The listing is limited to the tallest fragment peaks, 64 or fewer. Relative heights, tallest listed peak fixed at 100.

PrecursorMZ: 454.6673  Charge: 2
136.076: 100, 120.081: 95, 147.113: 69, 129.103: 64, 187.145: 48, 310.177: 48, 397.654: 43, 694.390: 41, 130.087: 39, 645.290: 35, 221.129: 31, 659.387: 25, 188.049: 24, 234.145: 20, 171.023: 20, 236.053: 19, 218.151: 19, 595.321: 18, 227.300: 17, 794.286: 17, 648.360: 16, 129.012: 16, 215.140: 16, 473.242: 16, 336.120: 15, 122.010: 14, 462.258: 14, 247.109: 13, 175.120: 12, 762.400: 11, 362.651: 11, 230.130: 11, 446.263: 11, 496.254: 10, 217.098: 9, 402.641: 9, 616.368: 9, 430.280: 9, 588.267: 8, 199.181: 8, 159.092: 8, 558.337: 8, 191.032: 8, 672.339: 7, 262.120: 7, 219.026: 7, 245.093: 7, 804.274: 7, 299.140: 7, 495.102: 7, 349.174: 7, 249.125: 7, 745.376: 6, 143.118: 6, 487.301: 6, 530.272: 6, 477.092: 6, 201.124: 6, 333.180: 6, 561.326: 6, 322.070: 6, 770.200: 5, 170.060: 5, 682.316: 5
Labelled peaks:
Y immonium: 136.076
y1: 147.113
y1-H2O: 129.103
y2: 310.177
y1-NH3: 130.087
y5: 645.290
a2: 236.053
y6: 794.286
y3: 473.242
internal-GDY: 336.120
y4: 588.267
Peptide: NC[+45.9877]GDYYK (prob. 99%)
Modifications: methylthio (MMTS) blocking on C2 | Molecular formula: C38H53N9O13S2 | Monoisotopic mass: 907.3204 Da | Mass error: -0.4 ppm | Cleavages seen: 6 of 6 | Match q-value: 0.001 | Precursor neutral mass: 907.320 Da | Stretches of unproven order: none

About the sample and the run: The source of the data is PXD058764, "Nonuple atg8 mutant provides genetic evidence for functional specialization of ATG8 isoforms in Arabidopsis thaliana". The sample derives from Arabidopsis thaliana. Experimental condition: strain: Col-0; material: seedlings, 7-day-old; extract: streptavidin pull-down of biotinylated proteins, on-bead trypsin digest. Proteolysis: trypsin. The fragmentation method was HCD, and the measurements were made on Orbitrap Exploris 480.